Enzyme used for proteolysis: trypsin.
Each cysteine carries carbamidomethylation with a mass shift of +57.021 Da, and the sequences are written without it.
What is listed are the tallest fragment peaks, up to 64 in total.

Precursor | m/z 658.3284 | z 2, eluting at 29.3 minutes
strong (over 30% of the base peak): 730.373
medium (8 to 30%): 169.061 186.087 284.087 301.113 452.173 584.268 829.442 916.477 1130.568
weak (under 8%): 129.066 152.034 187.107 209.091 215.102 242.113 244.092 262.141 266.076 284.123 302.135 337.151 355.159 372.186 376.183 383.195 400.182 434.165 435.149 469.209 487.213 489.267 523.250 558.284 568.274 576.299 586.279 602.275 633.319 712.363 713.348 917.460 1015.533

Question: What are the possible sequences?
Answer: {"GQDVSVPGSLNDK": 0.99}

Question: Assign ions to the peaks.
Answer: 169.061 = b2-NH3, 186.087 = b2, 187.107 = internal-VS, 215.102 = internal-DV, 242.113 = internal-PGS, 244.092 = internal-QD, 262.141 = y2, 284.087 = b3-NH3, 284.123 = internal-DVS-H2O, 301.113 = b3, 302.135 = internal-DVS, 372.186 = a4, 376.183 = y3, 400.182 = b4, 469.209 = b5-H2O, 487.213 = b5, 489.267 = y4, 558.284 = y5-H2O, 568.274 = b6-H2O, 576.299 = y5, 584.268 = internal-PGSLND, 586.279 = b6, 633.319 = y6, 712.363 = y7-H2O, 713.348 = y7-NH3, 730.373 = y7, 829.442 = y8, 916.477 = y9, 1015.533 = y10, 1130.568 = y11

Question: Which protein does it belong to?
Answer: APP protein (app, Q50JB7), residues 28 to 40.

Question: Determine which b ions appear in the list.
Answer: b2, b3, b4, b5 and b6.

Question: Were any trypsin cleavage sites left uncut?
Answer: Zero missed sites.